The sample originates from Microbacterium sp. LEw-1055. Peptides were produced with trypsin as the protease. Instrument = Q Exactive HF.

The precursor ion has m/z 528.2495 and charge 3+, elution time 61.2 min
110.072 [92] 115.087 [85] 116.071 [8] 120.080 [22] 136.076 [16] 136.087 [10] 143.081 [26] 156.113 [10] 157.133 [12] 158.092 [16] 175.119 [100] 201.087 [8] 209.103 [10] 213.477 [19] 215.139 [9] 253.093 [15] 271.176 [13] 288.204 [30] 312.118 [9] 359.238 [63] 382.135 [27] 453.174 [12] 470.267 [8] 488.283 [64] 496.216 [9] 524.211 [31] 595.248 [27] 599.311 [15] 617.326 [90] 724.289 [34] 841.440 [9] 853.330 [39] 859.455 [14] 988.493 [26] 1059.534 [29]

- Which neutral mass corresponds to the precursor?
  1581.727 Da, the result of (m/z minus 1.00728) times 3.

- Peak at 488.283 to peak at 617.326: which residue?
  They sit 129.043 apart, and that matches glutamate (E) (residue mass 129.043).

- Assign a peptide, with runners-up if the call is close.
  #1 AAEDHAEEIEEALR 0.99

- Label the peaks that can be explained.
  {"y1": 175.119, "y2": 288.204, "y3": 359.238, "y4": 488.283, "y5": 617.326, "y7": 859.455, "y8": 988.493, "y9": 1059.534, "b2": 143.081, "b5": 524.211, "b6": 595.248, "b7": 724.289, "b8": 853.330, "y1-17": 158.092, "y2-17": 271.176, "y4-18": 470.267, "y5-18": 599.311, "y7-18": 841.440, "a2": 115.087, "a5": 496.216, "int AE": 201.087, "int HA": 209.103, "int DH": 253.093, "int EDH": 382.135, "int AEDH": 453.174, "immonium H": 110.072}

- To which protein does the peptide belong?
  Cell division protein FtsZ (ftsZ, A0A2T7WW93, Microbacterium testaceum), residues 78 to 91.

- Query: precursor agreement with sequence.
  From the calculated m/z, 528.2496, an error of -0.3 ppm follows.

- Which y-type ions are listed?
  y1, y2, y3, y4, y5, y7, y8 and y9.

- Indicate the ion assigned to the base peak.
  The peak at m/z 175.119 is y1: the last residue (R), charge 1+.